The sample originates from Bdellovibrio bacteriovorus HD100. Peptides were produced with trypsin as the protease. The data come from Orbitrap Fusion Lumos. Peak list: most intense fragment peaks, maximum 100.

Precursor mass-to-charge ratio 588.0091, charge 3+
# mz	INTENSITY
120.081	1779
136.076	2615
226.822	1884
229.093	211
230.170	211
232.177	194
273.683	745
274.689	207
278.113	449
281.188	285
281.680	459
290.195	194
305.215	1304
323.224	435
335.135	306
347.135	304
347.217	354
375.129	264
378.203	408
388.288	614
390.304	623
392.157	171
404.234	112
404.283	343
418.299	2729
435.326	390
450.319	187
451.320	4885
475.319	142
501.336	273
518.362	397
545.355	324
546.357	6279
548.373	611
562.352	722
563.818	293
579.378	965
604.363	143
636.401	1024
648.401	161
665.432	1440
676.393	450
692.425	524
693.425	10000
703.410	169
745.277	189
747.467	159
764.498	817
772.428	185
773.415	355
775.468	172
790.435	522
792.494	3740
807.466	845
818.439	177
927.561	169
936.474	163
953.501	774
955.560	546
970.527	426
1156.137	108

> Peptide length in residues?
A total of 10 residues.

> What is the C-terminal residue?
Lysine, written K.

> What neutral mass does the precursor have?
1761.005 Da, i.e. (m/z − 1.00728) × 3.

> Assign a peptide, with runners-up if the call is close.
(tmtpro)-LQFVYNGGQK(tmtpro)
Confidence in the match: secure
Competing matches: -

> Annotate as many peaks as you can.
immonium F (120.081), immonium Y (136.076), internal NGG (229.093), internal YN (278.113), y2-17(2+) (281.680), y2(2+) (290.195), cleaved tag (305.215), internal YNG (335.135), y4(2+) (347.217), a1 (390.304), internal YNGG (392.157), y5(2+) (404.234), b1 (418.299), y1 (451.320), a2 (518.362), b2 (546.357), y2-17 (562.352), y2 (579.378), y3 (636.401), a3 (665.432), b3-17 (676.393), b3 (693.425), a4 (764.498), b4-17 (775.468), y5-17 (790.435), b4 (792.494), y5 (807.466), a5 (927.561), y6-17 (953.501), b5 (955.560), y6 (970.527)

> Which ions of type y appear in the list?
y1, y2, y3, y4, y5 and y6.

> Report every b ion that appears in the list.
b1, b2, b3, b4 and b5.

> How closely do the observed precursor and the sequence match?
The theoretical m/z is 588.0096, which gives an error of -0.9 ppm.